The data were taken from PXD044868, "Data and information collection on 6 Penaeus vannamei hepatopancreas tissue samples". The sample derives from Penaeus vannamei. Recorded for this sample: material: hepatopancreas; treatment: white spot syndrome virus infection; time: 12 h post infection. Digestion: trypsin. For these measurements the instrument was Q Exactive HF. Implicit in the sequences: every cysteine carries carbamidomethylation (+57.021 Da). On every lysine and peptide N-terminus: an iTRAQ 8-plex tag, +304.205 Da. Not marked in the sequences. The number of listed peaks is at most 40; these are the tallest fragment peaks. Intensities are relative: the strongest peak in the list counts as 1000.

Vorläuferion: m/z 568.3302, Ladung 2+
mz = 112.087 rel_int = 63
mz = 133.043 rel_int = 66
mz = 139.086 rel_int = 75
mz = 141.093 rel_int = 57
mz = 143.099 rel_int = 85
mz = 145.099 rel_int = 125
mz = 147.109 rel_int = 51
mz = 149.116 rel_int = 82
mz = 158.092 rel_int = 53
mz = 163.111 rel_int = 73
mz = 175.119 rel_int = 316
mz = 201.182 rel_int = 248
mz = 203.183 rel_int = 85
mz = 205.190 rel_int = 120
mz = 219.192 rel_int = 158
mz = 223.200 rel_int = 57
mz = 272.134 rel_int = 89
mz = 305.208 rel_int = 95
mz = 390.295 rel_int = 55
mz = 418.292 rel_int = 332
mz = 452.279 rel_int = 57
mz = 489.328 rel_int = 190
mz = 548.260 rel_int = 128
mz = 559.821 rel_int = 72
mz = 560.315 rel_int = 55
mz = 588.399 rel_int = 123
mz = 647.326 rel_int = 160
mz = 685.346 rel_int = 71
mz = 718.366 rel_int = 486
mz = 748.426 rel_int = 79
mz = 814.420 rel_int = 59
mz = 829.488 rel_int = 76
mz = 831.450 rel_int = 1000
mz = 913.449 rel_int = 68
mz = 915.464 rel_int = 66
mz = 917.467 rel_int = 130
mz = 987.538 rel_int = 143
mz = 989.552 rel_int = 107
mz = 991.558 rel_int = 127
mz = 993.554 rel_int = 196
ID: LAVCVNR
Reliability: very strong
Mods: only the fixed ones | Calculated mass: 1134.6486 Da | Share of listed intensity explained: 40% | Bonds covered: 5 of 6 | Organism: Penaeus vannamei | Neutral mass: 1134.646 Da | Residues whose order the peaks leave open: V5-N6
Explained peaks: 112.087 -> imm. R-NH3; 133.043 -> imm. C(cam); 158.092 -> y1-NH3; 175.119 -> y1; 272.134 -> y2-NH3; 390.295 -> a1; 418.292 -> b1; 489.328 -> b2; 548.260 -> y4; 559.821 -> parent-NH3^2; 588.399 -> b3; 647.326 -> y5; 718.366 -> y6; 748.426 -> b4; 829.488 -> b5-H2O